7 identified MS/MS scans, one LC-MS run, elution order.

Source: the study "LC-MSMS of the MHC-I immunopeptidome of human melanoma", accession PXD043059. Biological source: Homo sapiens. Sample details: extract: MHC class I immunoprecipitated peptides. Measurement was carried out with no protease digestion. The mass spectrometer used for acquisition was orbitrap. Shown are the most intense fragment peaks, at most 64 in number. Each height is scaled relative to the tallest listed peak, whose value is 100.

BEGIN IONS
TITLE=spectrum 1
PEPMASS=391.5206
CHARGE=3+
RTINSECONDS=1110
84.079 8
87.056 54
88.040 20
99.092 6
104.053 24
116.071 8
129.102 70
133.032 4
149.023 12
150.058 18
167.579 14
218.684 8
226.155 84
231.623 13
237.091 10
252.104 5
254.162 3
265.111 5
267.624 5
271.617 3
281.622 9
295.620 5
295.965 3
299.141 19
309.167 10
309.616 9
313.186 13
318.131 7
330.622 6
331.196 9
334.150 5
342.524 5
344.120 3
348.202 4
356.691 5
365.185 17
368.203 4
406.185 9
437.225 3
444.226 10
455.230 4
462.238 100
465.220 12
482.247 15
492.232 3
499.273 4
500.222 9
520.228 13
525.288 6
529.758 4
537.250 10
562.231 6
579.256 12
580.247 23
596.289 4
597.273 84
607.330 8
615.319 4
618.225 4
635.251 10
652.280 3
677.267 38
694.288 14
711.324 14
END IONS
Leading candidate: NPRNNDPKSM (very strong, 99%)
PTMs: none
Matched peaks: 84.079 = imm K-NH3, 87.056 = a1, 88.040 = imm D, 104.053 = imm M, 150.058 = y1, 231.623 = y4^2+, 237.091 = y2, 313.186 = internal PKS, 344.120 = internal NND, 365.185 = y3, 368.203 = b3, 444.226 = y4-H2O, 462.238 = y4, 465.220 = b4-NH3, 482.247 = b4, 500.222 = internal RNND, 529.758 = y9^2+, 596.289 = b5, 597.273 = internal PRNND, 694.288 = b6-NH3, 711.324 = b6

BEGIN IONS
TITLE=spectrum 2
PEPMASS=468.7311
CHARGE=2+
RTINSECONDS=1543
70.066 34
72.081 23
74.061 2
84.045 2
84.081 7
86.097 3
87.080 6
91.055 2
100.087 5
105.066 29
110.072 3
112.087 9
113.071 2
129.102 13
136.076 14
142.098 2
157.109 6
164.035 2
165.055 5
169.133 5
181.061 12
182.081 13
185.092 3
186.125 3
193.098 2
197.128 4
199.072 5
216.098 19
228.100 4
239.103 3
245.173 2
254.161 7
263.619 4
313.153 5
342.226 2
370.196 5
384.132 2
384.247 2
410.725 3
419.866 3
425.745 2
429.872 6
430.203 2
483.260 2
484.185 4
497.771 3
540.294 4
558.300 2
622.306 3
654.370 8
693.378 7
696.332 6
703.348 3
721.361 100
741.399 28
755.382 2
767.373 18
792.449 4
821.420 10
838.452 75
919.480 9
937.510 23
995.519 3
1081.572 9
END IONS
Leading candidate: SQPRAGTGY (very strong, 99%)
PTMs: none
Matched peaks: 70.066 = imm P, 74.061 = imm T, 84.045 = imm Q-NH3, 112.087 = imm R-NH3, 136.076 = imm Y, 182.081 = y1, 199.072 = b2-NH3, 216.098 = b2, 239.103 = y2, 313.153 = b3, 540.294 = b5, 703.348 = y7-H2O, 721.361 = y7, 755.382 = b8

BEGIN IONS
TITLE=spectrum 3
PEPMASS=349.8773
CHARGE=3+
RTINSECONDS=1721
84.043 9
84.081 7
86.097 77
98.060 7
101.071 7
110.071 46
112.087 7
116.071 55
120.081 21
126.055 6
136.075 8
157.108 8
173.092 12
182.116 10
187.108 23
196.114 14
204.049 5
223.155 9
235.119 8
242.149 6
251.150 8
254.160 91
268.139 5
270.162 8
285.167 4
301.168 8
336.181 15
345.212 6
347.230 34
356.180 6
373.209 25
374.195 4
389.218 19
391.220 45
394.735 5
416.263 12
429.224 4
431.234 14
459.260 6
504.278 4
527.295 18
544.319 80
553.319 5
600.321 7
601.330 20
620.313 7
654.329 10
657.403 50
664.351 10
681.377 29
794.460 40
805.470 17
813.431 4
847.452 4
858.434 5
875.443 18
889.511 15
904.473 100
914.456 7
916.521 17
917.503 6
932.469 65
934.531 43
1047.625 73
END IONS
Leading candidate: RPHLQRQL (very strong, 99%)
PTMs: none
Matched peaks: 84.043 = imm Q-NH3, 86.097 = imm L/I, 101.071 = imm Q, 110.071 = imm H, 112.087 = imm R-NH3, 187.108 = b3-H2O^2+, 196.114 = b3^2+, 223.155 = internal HL-CO, 235.119 = internal PH, 242.149 = y2-H2O, 251.150 = internal HL, 254.160 = b2, 285.167 = internal QR, 373.209 = b3-H2O, 374.195 = b3-NH3, 389.218 = y6-NH3^2+, 391.220 = b3, 394.735 = b6^2+, 416.263 = y3, 527.295 = y4-NH3, 544.319 = y4, 657.403 = y5, 794.460 = y6, 916.521 = b7

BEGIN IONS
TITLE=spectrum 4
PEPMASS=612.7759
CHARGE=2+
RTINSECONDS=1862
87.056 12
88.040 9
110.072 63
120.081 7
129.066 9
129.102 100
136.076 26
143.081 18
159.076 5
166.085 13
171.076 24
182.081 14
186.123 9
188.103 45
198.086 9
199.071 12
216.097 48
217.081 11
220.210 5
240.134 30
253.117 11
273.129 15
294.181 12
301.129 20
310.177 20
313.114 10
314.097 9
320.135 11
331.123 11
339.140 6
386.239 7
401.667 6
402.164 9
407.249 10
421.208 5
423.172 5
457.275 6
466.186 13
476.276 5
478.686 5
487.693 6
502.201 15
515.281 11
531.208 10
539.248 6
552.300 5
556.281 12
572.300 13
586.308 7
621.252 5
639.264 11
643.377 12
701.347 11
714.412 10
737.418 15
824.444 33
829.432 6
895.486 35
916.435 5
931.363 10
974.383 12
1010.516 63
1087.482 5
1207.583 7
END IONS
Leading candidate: HYNSHYEKF (very strong, 99%)
PTMs: none
Matched peaks: 87.056 = imm N, 110.072 = imm H, 120.081 = imm F, 136.076 = imm Y, 166.085 = y1, 273.129 = a2, 294.181 = y2, 301.129 = b2, 320.135 = b5^2+, 339.140 = internal NSH, 401.667 = b6^2+, 421.208 = internal YEK, 466.186 = b7^2+, 502.201 = b4, 621.252 = b5-H2O, 639.264 = b5, 931.363 = b7, 1087.482 = y8
Likely also present: NTDASGKIEKY [z=2] - 182.081 = y1, 216.097 = b2, 310.177 = y2, 331.123 = b3, 402.164 = b4, 552.300 = y4, 737.418 = y6, 824.444 = y7, 895.486 = y8, 916.435 = b9, 1010.516 = y9

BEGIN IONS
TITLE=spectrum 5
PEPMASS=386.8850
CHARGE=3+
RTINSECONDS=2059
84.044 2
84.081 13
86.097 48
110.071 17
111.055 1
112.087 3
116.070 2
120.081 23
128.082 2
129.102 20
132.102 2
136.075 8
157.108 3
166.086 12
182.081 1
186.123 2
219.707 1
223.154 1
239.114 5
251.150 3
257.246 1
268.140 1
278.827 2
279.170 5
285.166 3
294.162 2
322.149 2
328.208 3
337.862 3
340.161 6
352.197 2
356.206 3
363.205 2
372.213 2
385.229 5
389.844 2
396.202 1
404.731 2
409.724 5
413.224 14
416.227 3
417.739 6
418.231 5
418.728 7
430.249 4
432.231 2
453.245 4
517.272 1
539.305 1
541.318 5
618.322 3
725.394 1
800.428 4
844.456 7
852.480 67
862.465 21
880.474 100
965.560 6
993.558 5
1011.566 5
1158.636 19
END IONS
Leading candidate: RQAGKTTHLF (very strong, 99%)
PTMs: none
Matched peaks: 84.044 = imm Q-NH3, 84.081 = imm K-NH3, 86.097 = imm L/I, 110.071 = imm H, 112.087 = imm R-NH3, 120.081 = imm F, 166.086 = y1, 186.123 = internal GK, 223.154 = internal HL-CO, 239.114 = internal TH, 251.150 = internal HL, 268.140 = b2-NH3, 279.170 = y2, 285.166 = b2, 322.149 = internal TTH-H2O, 328.208 = a3, 340.161 = internal TTH, 352.197 = internal THL, 356.206 = b3, 363.205 = b7-H2O^2+, 372.213 = b7^2+, 385.229 = a4, 396.202 = b4-NH3, 413.224 = b4, 416.227 = y3, 432.231 = b8-NH3^2+, 453.245 = internal TTHL, 517.272 = y4, 541.318 = b5, 618.322 = y5, 852.480 = a8, 862.465 = b8-H2O, 880.474 = b8, 965.560 = a9, 993.558 = b9, 1158.636 = parent

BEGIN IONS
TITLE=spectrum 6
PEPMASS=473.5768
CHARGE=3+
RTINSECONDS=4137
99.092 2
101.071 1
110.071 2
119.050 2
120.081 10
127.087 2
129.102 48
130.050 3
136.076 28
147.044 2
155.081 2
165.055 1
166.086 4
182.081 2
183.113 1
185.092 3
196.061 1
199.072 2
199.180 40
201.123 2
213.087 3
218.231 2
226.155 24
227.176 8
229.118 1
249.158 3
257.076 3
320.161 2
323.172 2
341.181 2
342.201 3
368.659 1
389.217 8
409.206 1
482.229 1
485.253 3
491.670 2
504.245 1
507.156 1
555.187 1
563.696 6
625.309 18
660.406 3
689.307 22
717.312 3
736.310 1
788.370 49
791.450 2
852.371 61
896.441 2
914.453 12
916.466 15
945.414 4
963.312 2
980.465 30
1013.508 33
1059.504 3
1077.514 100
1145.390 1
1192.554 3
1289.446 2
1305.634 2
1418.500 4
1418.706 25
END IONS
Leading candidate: LLDPKYGM(+15.99)FRY (very strong, 99%)
PTMs: oxidation on M8
Matched peaks: 120.081 = imm F, 136.076 = imm Y, 182.081 = y1, 185.092 = internal DP-CO, 199.180 = a2, 201.123 = internal LD-CO, 213.087 = internal DP, 226.155 = internal PK, 227.176 = b2, 229.118 = internal LD, 341.181 = internal DPK, 342.201 = b3, 389.217 = internal PKY, 482.229 = y7-NH3^2+, 485.253 = y3, 504.245 = internal DPKY, 625.309 = y5-CH4SO, 689.307 = y5, 788.370 = y6-CH4SO, 852.371 = y6, 916.466 = b8-H2O, 980.465 = y7, 1077.514 = y8, 1192.554 = y9, 1305.634 = y10, 1418.706 = parent

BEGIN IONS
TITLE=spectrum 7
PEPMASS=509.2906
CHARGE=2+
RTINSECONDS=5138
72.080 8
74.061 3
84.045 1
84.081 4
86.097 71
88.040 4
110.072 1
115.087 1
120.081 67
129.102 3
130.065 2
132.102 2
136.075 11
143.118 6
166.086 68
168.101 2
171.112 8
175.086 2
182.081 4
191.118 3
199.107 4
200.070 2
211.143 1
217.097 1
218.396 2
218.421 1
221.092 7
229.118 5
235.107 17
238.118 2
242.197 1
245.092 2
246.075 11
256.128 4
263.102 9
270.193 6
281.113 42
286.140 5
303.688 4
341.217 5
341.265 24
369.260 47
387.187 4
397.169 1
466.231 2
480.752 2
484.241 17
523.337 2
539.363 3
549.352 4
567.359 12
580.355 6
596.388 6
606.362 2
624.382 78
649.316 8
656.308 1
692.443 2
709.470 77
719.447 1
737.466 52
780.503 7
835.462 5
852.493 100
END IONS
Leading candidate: RLVPTGLDF (very strong, 99%)
PTMs: none
Matched peaks: 72.080 = imm V, 74.061 = imm T, 86.097 = imm L/I, 88.040 = imm D, 120.081 = imm F, 143.118 = internal GL-CO, 166.086 = y1, 171.112 = internal GL, 199.107 = internal PT, 229.118 = internal LD, 238.118 = internal PTG-H2O, 242.197 = a2, 256.128 = internal PTG, 263.102 = y2-H2O, 270.193 = b2, 281.113 = y2, 286.140 = internal GLD, 303.688 = b6-H2O^2+, 341.265 = a3, 369.260 = b3, 387.187 = internal TGLD, 484.241 = internal PTGLD, 539.363 = a5, 549.352 = b5-H2O, 567.359 = b5, 596.388 = a6, 624.382 = b6, 649.316 = y6, 709.470 = a7, 737.466 = b7, 835.462 = b8-NH3, 852.493 = b8